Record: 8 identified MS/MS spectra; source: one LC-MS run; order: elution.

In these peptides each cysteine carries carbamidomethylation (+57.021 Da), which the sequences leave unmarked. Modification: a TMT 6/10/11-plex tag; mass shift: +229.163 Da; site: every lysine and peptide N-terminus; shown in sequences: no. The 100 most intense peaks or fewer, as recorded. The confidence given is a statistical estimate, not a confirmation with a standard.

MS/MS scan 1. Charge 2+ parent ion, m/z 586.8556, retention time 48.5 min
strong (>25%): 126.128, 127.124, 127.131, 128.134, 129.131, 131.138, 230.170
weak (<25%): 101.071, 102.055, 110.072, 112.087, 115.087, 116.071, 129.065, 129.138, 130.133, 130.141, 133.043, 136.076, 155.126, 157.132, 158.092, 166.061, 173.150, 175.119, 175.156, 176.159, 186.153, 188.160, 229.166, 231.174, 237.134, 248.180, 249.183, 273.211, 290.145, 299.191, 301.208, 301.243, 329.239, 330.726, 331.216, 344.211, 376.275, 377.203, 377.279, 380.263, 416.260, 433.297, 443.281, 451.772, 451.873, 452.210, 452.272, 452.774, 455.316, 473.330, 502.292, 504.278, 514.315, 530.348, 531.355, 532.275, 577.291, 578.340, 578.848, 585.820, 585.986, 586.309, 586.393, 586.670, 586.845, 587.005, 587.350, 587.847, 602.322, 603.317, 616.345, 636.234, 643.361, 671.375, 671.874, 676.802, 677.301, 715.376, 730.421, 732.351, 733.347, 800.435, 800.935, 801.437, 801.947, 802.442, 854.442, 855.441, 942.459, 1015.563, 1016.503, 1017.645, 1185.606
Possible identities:
- NVAEPGK (confidence 90%)
Monoisotopic mass: 1171.6967 Da; Residues the ladder does not order: none
Peak identities: immonium E 102.055, reporter ion 126.128, reporter ion 127.124, reporter ion 127.131, reporter ion 128.134, reporter ion 129.131, reporter ion 129.138, reporter ion 130.133, reporter ion 130.141, reporter ion 131.138, intact tag 230.170, intact tag M+1 231.174, b1 344.211, y1 376.275, y1 M+1 377.279, y2 433.297, b2 443.281, b3 514.315, y3 530.348, y3 M+1 531.355, prec-NH3++ 578.340, b4 643.361, y5 730.421

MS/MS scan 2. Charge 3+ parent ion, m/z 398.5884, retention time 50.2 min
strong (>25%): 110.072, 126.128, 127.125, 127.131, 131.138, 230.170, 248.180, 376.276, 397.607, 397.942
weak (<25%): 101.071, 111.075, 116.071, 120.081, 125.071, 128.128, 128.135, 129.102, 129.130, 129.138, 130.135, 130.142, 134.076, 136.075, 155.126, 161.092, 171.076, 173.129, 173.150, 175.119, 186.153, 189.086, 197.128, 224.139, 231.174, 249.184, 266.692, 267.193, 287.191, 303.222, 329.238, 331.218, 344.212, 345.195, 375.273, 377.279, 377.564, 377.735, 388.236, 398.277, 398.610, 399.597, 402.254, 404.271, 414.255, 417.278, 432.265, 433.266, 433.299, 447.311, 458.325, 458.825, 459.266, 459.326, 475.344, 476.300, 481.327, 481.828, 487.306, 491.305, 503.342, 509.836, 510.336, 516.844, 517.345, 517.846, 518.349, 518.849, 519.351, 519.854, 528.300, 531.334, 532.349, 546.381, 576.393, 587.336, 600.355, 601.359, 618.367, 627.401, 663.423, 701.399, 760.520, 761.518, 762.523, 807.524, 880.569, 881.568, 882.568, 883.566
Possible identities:
- TTVSTVK (confidence 98%)
Monoisotopic mass: 1192.7433 Da; Residues the ladder does not order: none
Peak identities: reporter ion 126.128, reporter ion 127.125, reporter ion 127.131, reporter ion 128.128, reporter ion 128.135, reporter ion 129.130, reporter ion 129.138, reporter ion 130.135, reporter ion 130.142, reporter ion 131.138, intact tag 230.170, intact tag M+1 231.174, a1 303.222, b1 331.218, y1 376.276, y1 M+1 377.279, a2 404.271, b2-H2O 414.255, b2 432.265, b2 M+1 433.266, y2 475.344, a3 503.342, b3 531.334, y3 576.393, b4-H2O 600.355, b4-H2O M+1 601.359, b4 618.367, y4 663.423, b5-H2O 701.399

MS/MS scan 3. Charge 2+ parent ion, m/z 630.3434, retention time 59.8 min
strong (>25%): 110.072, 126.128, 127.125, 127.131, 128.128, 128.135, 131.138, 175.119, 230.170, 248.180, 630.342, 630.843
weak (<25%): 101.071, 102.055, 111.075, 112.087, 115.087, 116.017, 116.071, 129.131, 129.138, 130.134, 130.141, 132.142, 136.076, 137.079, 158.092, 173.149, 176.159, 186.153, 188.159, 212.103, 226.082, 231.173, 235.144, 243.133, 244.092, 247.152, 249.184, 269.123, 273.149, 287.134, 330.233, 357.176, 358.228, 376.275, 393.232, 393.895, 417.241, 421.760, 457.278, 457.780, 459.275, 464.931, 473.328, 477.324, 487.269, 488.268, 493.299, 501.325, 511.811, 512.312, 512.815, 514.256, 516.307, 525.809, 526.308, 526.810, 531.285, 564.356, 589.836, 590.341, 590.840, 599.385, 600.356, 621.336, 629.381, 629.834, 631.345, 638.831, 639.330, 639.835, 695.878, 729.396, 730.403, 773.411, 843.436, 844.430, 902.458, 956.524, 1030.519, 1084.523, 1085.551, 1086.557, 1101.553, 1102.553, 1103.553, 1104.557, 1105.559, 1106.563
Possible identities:
- QELENLER (confidence 99%)
Monoisotopic mass: 1258.6720 Da; Residues the ladder does not order: none
Peak identities: immonium Q 101.071, immonium E 102.055, immonium R-NH3 112.087, reporter ion 126.128, reporter ion 127.125, reporter ion 127.131, reporter ion 128.128, reporter ion 128.135, reporter ion 129.131, reporter ion 129.138, reporter ion 130.134, reporter ion 130.141, reporter ion 131.138, reporter ion M+1 132.142, y1-NH3 158.092, y1 175.119, intact tag 230.170, intact tag M+1 231.173, y2-NH3 287.134, a1 330.233, internal-LEN 357.176, b1 358.228, y3 417.241, a2 459.275, b2 487.269, b2 M+1 488.268, y4-NH3 514.256, y4 531.285, b3 600.356, prec-H2O++ 621.336, prec++ 630.342, prec++ M+1 630.843, prec++ M+2 631.345, b4 729.396, b4 M+1 730.403, y6 773.411, b5 843.436, y7 902.458, b6 956.524, b7 1085.551, b7 M+1 1086.557

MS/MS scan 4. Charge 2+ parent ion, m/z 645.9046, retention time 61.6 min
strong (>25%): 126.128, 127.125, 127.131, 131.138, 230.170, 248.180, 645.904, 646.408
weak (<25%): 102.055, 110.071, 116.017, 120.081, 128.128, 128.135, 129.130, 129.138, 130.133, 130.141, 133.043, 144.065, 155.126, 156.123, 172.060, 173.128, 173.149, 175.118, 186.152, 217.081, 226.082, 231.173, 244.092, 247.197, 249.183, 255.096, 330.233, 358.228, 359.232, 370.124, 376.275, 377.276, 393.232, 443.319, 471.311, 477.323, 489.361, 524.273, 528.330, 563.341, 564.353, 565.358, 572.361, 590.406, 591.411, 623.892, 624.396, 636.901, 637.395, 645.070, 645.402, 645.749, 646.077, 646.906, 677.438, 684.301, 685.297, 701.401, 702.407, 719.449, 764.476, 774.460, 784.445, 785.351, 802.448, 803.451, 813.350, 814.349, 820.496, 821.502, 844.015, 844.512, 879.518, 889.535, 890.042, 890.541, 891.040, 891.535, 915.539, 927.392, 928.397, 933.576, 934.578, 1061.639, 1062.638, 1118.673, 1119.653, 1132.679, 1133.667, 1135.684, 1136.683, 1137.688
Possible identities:
- QLTETIK (confidence 99%)
Monoisotopic mass: 1289.7960 Da; Residues the ladder does not order: none
Peak identities: immonium E 102.055, reporter ion 126.128, reporter ion 127.125, reporter ion 127.131, reporter ion 128.128, reporter ion 128.135, reporter ion 129.130, reporter ion 129.138, reporter ion 130.133, reporter ion 130.141, reporter ion 131.138, intact tag 230.170, intact tag M+1 231.173, a1 330.233, b1 358.228, b1 M+1 359.232, y1 376.275, y1 M+1 377.276, a2 443.319, b2 471.311, y2 489.361, b3 572.361, y3 590.406, y3 M+1 591.411, prec-H2O++ 636.901, prec-NH3++ 637.395, prec++ 645.904, prec++ M+1 646.408, prec++ M+2 646.906, b4 701.401, b4 M+1 702.407, y4 719.449, a5 774.460, b5-H2O 784.445, b5 802.448, b5 M+1 803.451, y5 820.496, y5 M+1 821.502, b6 915.539, y6 933.576, y6 M+1 934.578
Apparently also in the isolation window: YMCENQDSISTK (3+), giving y2 477.323, b2 524.273, y3 564.353, y4 677.438, b3 684.301, b4 813.350, b5 927.392

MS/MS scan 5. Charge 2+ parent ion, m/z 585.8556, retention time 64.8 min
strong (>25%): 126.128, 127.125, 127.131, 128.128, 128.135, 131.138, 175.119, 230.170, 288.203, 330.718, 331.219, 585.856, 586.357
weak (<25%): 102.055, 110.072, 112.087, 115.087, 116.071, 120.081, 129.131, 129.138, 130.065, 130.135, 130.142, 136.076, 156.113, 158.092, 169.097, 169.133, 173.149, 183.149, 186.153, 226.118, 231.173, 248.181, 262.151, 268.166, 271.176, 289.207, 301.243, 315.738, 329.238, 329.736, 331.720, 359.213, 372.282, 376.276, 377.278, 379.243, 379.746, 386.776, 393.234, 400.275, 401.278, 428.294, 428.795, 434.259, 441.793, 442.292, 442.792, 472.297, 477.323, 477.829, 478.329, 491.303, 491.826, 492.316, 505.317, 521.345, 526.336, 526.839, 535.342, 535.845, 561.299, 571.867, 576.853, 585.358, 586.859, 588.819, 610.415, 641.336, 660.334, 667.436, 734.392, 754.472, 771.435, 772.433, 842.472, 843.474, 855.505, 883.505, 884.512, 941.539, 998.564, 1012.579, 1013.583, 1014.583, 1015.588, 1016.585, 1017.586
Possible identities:
- VAPLGSELR (confidence 99%)
Monoisotopic mass: 1169.6971 Da; Residues the ladder does not order: P3-L4
Peak identities: immonium E 102.055, immonium R-NH3 112.087, reporter ion 126.128, reporter ion 127.125, reporter ion 127.131, reporter ion 128.128, reporter ion 128.135, reporter ion 129.131, reporter ion 129.138, reporter ion 130.135, reporter ion 130.142, reporter ion 131.138, y1-NH3 158.092, y1 175.119, intact tag 230.170, intact tag M+1 231.173, internal-PLG 268.166, y2-NH3 271.176, y2 288.203, y2 M+1 289.207, a1 301.243, b1 329.238, a2 372.282, b2 400.275, b2 M+1 401.278, y5 561.299, prec-H2O++ 576.853, prec++ 585.856, prec++ M+1 586.357, prec++ M+2 586.859, b4 610.415, b5 667.436, b6 754.472, y7 771.435, y7 M+1 772.433, y8 842.472, y8 M+1 843.474, b7 883.505, b7 M+1 884.512

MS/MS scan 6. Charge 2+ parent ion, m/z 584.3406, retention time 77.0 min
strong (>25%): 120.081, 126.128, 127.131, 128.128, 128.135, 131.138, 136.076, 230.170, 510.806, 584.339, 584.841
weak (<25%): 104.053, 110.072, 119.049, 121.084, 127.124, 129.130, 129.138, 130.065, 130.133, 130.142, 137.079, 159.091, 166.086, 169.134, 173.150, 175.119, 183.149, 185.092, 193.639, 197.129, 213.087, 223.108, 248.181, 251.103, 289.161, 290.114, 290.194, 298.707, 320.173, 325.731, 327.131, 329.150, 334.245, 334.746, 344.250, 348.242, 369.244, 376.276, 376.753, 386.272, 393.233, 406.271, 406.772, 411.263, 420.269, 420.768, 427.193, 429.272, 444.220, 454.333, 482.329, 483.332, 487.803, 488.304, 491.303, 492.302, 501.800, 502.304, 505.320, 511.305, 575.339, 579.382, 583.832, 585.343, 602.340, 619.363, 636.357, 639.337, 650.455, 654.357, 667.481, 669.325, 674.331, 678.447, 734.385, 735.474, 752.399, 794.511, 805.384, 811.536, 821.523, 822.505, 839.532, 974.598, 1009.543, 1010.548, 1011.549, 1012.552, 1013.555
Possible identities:
- RLPVGSYF (confidence 98%)
Monoisotopic mass: 1166.6651 Da; Residues the ladder does not order: P3-V4
Peak identities: immonium F 120.081, immonium F M+1 121.084, reporter ion 126.128, reporter ion 127.124, reporter ion 127.131, reporter ion 128.128, reporter ion 128.135, reporter ion 129.130, reporter ion 129.138, reporter ion 130.133, reporter ion 130.142, reporter ion 131.138, immonium Y 136.076, immonium Y M+1 137.079, y1 166.086, intact tag 230.170, y2 329.150, b4++ 348.242, b5++ 376.753, b1 386.272, b6-H2O++ 411.263, b6++ 420.269, b6++ M+1 420.768, b2-NH3 482.329, b2-NH3 M+1 483.332, b7++ 501.800, b7++ M+1 502.304, prec-H2O++ 575.339, b3-NH3 579.382, prec++ 584.339, prec++ M+1 584.841, prec++ M+2 585.343, y6 669.325, b4-NH3 678.447, b5-NH3 735.474, a6 811.536, b6-H2O 821.523, b6-NH3 822.505, b6 839.532

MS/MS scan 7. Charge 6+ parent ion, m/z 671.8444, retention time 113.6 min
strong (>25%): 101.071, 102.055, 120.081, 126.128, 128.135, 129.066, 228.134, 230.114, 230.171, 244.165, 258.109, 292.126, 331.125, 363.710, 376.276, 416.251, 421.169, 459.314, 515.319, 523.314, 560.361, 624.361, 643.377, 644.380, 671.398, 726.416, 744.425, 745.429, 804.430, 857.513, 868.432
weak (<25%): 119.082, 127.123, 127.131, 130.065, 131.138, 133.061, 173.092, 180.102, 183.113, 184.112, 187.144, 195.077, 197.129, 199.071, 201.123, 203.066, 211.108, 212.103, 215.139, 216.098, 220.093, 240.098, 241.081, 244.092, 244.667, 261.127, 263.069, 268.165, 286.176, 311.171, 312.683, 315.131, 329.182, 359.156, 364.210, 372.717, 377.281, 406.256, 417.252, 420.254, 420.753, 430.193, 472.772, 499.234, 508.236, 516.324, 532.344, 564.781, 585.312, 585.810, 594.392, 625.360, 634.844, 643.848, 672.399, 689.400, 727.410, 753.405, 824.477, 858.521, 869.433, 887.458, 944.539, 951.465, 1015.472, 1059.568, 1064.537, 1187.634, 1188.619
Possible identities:
- WVQTLSDQVQEGVLNTQVTQELTALM(+15.99)DETM(+15.99)K (confidence 99%)
Monoisotopic mass: 4025.0379 Da; Residues the ladder does not order: V9-A24
Peak identities: immonium Q 101.071, immonium E 102.055, reporter ion 126.128, reporter ion 127.123, reporter ion 127.131, reporter ion 128.135, reporter ion 131.138, intact tag 230.171, internal-LTA-H2O 268.165, internal-LTA 286.176, internal-VQT-H2O 311.171, y3++ 312.683, internal-QEG 315.131, internal-VQT 329.182, internal-SDQ 331.125, internal-TQE 359.156, y1 376.276, y1 M+1 377.281, b1 416.251, b1 M+1 417.252, internal-SDQV 430.193, y2-CH4SO 459.314, y6-H2O++ 499.234, y6++ 508.236, b2 515.319, b2 M+1 516.324, y2 523.314, y3-CH4SO 560.361, y7++ 564.781, y3 624.361, y3 M+1 625.360, b3 643.377, b3 M+1 644.380, y4-CH4SO 689.400, b4-H2O 726.416, b4-NH3 727.410, b4 744.425, b4 M+1 745.429, y4 753.405, y5-CH4SO 804.430, b5 857.513, b5 M+1 858.521, y5 868.432, y5 M+1 869.433, b6 944.539, y6-CH4SO 951.465, y6 1015.472, b7 1059.568, b8 1187.634

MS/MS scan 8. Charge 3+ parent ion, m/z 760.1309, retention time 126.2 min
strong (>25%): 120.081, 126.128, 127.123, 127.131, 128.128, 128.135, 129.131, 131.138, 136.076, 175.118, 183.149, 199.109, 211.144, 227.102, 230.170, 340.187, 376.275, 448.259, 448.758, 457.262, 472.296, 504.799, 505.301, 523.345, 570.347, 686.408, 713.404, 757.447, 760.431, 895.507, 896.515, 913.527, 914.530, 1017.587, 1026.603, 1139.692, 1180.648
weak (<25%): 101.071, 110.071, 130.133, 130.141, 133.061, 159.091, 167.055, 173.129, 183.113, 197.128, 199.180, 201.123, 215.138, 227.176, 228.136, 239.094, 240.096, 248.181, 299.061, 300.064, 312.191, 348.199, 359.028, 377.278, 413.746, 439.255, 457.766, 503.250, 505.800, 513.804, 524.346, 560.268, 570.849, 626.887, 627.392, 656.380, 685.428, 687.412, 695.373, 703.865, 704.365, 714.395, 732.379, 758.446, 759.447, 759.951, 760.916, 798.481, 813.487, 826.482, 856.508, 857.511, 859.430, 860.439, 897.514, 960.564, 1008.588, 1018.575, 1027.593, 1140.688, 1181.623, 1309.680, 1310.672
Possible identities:
- EIPSGISILLLGVAYFK (confidence 99%)
Monoisotopic mass: 2277.3754 Da; Residues the ladder does not order: E1-I2, P3-S4
Peak identities: immonium F 120.081, reporter ion 126.128, reporter ion 127.123, reporter ion 127.131, reporter ion 128.128, reporter ion 128.135, reporter ion 129.131, reporter ion 130.133, reporter ion 130.141, reporter ion 131.138, immonium Y 136.076, internal-IS-CO 173.129, internal-IS-H2O 183.113, internal-IP-CO 183.149, internal-IL-CO 199.180, internal-IS 201.123, internal-IP 211.144, internal-IL 227.176, internal-GVA 228.136, intact tag 230.170, y1 376.275, y1 M+1 377.278, y6++ 457.262, y6++ M+1 457.766, b2 472.296, y7++ 513.804, y2 523.345, y2 M+1 524.346, y8++ 570.347, y8++ M+1 570.849, y9++ 626.887, y9++ M+1 627.392, b4 656.380, y3 686.408, y3 M+1 687.412, b5 713.404, y4 757.447, y4 M+1 758.446, b6 826.482, y5 856.508, y5 M+1 857.511, b7-H2O 895.507, b7-H2O M+1 896.515, b7-H2O M+2 897.514, b7 913.527, b7 M+1 914.530, b8-H2O 1008.588, b8 1026.603, b9 1139.692, b9 M+1 1140.688

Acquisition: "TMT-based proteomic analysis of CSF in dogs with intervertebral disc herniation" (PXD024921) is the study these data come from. The sample material stems from Canis lupus familiaris. CSF proteins (35 µg) reduced, alkylated, acetone-precipitated, trypsin-digested, TMT 10-plex labelled with pooled internal standard (131); nano-LC on 50 cm PepMap C18, 120 min gradient, Q Exactive Plus positive DDA Top8. Sample conditions: material: cerebrospinal fluid; multiplexed groups: intervertebral disc herniation and healthy control, with pooled internal standard. Digestion: trypsin. Acquired on Q Exactive Plus.